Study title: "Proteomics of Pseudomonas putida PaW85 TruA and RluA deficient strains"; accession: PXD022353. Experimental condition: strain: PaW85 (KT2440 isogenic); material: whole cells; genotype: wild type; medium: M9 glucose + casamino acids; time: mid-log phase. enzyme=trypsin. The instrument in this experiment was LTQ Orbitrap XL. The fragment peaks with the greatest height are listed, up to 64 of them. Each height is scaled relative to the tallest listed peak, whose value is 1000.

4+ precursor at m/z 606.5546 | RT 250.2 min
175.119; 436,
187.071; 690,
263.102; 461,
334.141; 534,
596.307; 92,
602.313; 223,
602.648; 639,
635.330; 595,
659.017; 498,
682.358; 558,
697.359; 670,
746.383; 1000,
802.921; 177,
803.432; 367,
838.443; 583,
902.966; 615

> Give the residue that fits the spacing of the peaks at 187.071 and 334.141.
That is a gap of 147.070, so it matches phenylalanine (F) (residue mass 147.068).

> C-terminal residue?
Arginine, symbol R.

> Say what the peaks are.
175.12 = y(1); 682.36 = y(11)++; 746.38 = y(12)++; 802.92 = y(13)++; 838.44 = y(14)++; 902.97 = y(15)++; 602.31 = y(15)+++; 635.33 = y(16)+++; 659.02 = y(17)+++; 697.36 = y(18)+++; 187.07 = b(2); 334.14 = b(3); 263.10 = internal FD

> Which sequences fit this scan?
DAFDAVEALQGEVYRELEGRR (confidence 99%)

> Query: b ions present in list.
b2 and b3.

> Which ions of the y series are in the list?
y1, y11, y12, y13, y14, y15, y16, y17 and y18.